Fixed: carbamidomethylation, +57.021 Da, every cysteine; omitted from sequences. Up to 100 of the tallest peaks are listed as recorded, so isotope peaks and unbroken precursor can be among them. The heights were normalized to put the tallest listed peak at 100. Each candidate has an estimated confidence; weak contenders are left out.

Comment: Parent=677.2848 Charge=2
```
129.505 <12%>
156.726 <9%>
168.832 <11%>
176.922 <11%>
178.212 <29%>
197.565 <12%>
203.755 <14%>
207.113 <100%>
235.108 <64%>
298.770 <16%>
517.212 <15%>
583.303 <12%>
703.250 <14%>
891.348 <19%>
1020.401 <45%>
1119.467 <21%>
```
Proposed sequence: SFVEM[Oxidation]DSHEEK
Confidence in the match: 90%
Alternatives: none close
Modifications: oxidation on M5 | Elemental formula: C56H84N14O23S | Calculated monoisotopic mass: 1352.5554 Da | Error: -0.3 ppm | Cleavages seen: 3 of 10 | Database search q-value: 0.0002 | Stretches of unproven order: S1-F2, M5-K11
Fragment matches: 207.113 is a2, 235.108 is b2, 1020.401 is y8, 1119.467 is y9, 891.348 is y7

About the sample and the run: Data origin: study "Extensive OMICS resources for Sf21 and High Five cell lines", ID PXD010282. Species listed for the study: Spodoptera frugiperda and Trichoplusia ni. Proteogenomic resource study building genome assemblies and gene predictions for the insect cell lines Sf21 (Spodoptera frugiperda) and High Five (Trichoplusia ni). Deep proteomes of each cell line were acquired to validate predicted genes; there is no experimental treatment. Sample details: strain: High Five; material: cells; extract: tryptic peptides, high pH reversed-phase prefractionated; method: MaxQuant Andromeda peak list, HCD FTMS. Cleaved with trypsin. Multiply charged fragments may be listed at their singly charged m/z, since the data were charge-deconvoluted.